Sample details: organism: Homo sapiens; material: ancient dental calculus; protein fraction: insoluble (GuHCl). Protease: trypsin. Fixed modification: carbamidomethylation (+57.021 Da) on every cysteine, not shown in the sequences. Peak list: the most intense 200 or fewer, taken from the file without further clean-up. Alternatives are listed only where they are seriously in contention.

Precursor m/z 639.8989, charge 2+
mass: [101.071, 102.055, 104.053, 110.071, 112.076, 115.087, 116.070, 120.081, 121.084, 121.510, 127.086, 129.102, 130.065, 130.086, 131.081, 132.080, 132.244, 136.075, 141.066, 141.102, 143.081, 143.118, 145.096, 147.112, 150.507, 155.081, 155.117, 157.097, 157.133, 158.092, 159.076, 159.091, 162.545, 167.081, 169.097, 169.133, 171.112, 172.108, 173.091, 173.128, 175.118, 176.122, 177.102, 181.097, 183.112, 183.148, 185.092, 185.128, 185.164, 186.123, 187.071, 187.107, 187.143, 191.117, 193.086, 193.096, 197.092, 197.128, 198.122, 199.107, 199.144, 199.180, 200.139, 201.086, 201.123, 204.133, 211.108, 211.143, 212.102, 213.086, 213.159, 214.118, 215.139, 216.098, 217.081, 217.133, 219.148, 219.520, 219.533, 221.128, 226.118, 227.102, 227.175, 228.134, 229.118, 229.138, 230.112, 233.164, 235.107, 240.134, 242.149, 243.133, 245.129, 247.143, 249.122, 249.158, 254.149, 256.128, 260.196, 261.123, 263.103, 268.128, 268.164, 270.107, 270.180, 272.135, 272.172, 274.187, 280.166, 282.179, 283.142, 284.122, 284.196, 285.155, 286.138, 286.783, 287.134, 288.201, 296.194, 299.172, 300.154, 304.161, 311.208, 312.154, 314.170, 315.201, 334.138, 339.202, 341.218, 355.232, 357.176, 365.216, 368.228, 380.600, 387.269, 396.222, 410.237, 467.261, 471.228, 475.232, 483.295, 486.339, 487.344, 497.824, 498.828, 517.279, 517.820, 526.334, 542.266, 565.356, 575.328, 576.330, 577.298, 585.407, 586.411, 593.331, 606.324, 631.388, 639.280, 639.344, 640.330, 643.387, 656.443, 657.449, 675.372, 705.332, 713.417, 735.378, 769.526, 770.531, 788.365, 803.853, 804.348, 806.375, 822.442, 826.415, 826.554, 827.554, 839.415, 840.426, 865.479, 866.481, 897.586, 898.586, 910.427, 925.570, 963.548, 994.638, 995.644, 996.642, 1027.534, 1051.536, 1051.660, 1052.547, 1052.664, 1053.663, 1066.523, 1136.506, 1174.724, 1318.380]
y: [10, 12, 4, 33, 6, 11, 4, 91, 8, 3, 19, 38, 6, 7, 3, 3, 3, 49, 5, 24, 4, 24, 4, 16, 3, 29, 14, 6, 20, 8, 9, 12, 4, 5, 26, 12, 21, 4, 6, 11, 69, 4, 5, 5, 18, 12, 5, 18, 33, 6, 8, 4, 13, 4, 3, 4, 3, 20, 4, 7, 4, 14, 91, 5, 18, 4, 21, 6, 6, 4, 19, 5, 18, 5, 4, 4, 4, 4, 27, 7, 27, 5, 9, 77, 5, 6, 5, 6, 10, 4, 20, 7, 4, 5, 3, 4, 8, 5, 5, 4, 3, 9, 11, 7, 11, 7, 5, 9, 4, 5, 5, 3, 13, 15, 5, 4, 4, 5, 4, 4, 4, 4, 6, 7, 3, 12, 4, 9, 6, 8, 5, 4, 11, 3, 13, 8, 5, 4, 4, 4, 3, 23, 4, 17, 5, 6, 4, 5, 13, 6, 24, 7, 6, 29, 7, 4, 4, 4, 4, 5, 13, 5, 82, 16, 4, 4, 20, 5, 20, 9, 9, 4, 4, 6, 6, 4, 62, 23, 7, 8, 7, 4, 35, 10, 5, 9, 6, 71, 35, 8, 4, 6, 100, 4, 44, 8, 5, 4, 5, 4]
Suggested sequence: NLGPAGLAVVIVR, very high, 99%
PTMs: none; Chemical formula: C58H103N17O15; Monoisotopic mass: 1277.7820 Da; Precursor error: +1.0 ppm; Backbone bonds with an ion: 11 of 12; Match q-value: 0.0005; Observed mass: 1277.783 Da
Marked peaks: {"127.086": "GP-CO internal", "141.102": "PA-CO internal", "143.118": "LG-CO internal", "155.081": "GP internal", "157.133": "LA-CO internal", "158.092": "y1-NH3", "169.097": "PA internal", "171.112": "LG internal", "175.118": "y1", "176.122": "y1 isotope", "185.128": "LA internal", "185.164": "VI-CO internal", "199.144": "VV internal", "200.139": "a2", "211.108": "b2-NH3", "213.159": "VI internal", "226.118": "GPA internal", "228.134": "b2", "229.138": "b2 isotope", "242.149": "AGL internal", "268.128": "b3-NH3", "268.164": "LGP internal", "270.180": "AVV internal", "274.187": "y2", "283.142": "GPAG internal", "284.196": "LAV internal", "285.155": "b3", "339.202": "LGPA internal", "341.218": "GLAV internal", "387.269": "y3", "410.237": "PAGLA internal", "486.339": "y4", "487.344": "y4 isotope", "497.824": "y10^2", "517.820": "y11-NH3^2", "526.334": "y11^2", "585.407": "y5", "586.411": "y5 isotope", "606.324": "b7-NH3", "631.388": "precursor-NH3^2", "656.443": "y6", "657.449": "y6 isotope", "769.526": "y7", "770.531": "y7 isotope", "826.554": "y8", "827.554": "y8 isotope", "897.586": "y9", "898.586": "y9 isotope", "994.638": "y10", "995.644": "y10 isotope", "996.642": "y10 2nd isotope", "1051.660": "y11", "1052.664": "y11 isotope", "1053.663": "y11 2nd isotope"}